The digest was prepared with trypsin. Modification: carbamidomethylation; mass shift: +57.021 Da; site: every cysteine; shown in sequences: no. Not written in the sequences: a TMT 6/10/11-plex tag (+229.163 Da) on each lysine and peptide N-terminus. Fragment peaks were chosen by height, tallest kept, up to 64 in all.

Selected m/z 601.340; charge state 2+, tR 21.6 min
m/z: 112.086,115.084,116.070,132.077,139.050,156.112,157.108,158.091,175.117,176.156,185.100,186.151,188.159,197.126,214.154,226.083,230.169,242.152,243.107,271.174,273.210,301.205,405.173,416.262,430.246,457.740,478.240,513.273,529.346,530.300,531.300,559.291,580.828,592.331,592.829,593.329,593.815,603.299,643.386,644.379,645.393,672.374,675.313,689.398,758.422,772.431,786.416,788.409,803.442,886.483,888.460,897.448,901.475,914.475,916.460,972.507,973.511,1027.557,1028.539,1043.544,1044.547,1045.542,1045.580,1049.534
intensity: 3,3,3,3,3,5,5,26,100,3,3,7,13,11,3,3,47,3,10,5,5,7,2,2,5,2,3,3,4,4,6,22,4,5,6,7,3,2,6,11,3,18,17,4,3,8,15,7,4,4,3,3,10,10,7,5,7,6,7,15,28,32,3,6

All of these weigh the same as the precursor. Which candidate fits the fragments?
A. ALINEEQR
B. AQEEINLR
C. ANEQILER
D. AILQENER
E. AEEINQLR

AEEINQLR, labeled E.

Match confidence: 0.99
Fragment matches:
112.09  imm(R-NH3)
157.11  y1-H2O
158.09  y1-NH3
175.12  y1
230.17  cleaved tag
243.11  int NQ
271.17  y2-NH3
273.21  a1
301.21  b1
416.26  y3
430.25  b2
513.27  y4-NH3
530.30  y4
531.30  a3
559.29  b3
592.33  parent-H2O^2
592.83  parent-NH3^2
593.33  parent-NH3^2 iso1
643.39  y5
644.38  a4
672.37  b4
758.42  a5
772.43  y6
786.42  b5
886.48  a6
897.45  b6-NH3
901.48  y7
914.48  b6
1027.56  b7